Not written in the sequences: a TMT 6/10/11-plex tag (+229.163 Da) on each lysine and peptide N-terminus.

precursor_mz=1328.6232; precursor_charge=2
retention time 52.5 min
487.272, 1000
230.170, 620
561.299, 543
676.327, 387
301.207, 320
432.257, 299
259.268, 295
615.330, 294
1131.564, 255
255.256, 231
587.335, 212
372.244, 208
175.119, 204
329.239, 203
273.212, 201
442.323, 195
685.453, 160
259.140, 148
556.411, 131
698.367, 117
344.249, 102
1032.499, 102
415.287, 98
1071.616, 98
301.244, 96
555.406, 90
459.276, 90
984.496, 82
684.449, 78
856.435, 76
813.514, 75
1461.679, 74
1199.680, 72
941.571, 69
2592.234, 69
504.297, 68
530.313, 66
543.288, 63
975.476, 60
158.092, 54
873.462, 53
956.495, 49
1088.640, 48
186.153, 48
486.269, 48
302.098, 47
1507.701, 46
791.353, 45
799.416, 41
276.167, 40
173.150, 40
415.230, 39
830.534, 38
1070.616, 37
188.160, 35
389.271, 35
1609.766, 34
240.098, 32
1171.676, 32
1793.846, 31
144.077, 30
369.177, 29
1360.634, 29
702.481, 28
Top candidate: AADQM[Oxidation]TGQTFNDVGALDDEGVTR
Confidence: very high
Calculated monoisotopic mass: 2655.2285 Da; Share of listed intensity explained: 68%; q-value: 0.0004; Precursor neutral mass: 2655.232 Da; Order not shown by the fragments: M5-T6, G7-T9, N11-D12, A15-L16, G20-V21
Marked peaks:
| m/z | ion |
|---|---|
| 158.092 | y1-NH3 |
| 175.119 | y1 |
| 230.170 | intact tag |
| 259.140 | y2-NH3 |
| 273.212 | a1 |
| 276.167 | y2 |
| 301.207 | b1 |
| 302.098 | int. DEG |
| 344.249 | a2 |
| 372.244 | b2 |
| 415.230 | y4-NH3 |
| 432.257 | y4 |
| 459.276 | a3 |
| 487.272 | b3 |
| 543.288 | y5-H2O |
| 561.299 | y5 |
| 587.335 | a4 |
| 615.330 | b4 |
| 676.327 | y6 |
| 698.367 | b5-CH4SO |
| 791.353 | y7 |
| 799.416 | b6-CH4SO |
| 856.435 | b7-CH4SO |
| 975.476 | y9 |
| 984.496 | b8-CH4SO |
| 1032.499 | y10 |
| 1131.564 | y11 |
| 1360.634 | y13 |
| 1461.679 | b12-CH4SO |
| 1507.701 | y14 |
| 1793.846 | y17 |

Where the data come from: Sample origin: Lathyrus oleraceus subsp. oleraceus. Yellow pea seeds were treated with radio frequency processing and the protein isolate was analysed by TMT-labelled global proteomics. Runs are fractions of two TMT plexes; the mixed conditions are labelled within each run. Sample details: material: seed protein isolate. The peptides come from proteins digested with trypsin. The mass spectrometer was Q Exactive.